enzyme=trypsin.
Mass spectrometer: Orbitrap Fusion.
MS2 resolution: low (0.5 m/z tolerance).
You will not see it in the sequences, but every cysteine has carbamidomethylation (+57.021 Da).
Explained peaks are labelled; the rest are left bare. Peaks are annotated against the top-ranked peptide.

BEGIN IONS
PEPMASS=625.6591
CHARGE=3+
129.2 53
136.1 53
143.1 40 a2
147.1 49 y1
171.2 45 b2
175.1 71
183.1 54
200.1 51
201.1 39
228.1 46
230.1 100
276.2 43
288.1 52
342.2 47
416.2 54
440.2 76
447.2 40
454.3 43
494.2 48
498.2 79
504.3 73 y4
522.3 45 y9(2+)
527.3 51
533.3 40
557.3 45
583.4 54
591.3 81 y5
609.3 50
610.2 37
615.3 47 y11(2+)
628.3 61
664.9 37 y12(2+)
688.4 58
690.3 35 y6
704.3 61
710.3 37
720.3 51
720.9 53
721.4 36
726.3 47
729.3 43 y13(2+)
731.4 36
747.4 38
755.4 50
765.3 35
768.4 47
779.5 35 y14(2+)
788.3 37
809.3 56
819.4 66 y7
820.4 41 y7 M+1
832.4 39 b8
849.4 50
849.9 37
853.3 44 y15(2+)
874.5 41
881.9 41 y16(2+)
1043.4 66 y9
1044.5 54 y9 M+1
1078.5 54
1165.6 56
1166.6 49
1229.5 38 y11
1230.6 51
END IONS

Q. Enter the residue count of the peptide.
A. Length: 17 residues.

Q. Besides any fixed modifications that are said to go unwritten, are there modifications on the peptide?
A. Yes. What should be reported: oxidation on M16.

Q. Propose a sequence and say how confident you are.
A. IGFTQVSVSHEVSPLM[Oxidation]K - 99%

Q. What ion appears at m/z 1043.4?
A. At m/z 1043.4: y9, corresponding to the last 9 residues (SHEVSPLMK), charge 1+.

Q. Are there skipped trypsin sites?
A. Zero missed sites.

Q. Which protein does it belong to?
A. 5-oxoprolinase (ATP-hydrolyzing) (Tery_1019, Q117C9), residues 193 to 209.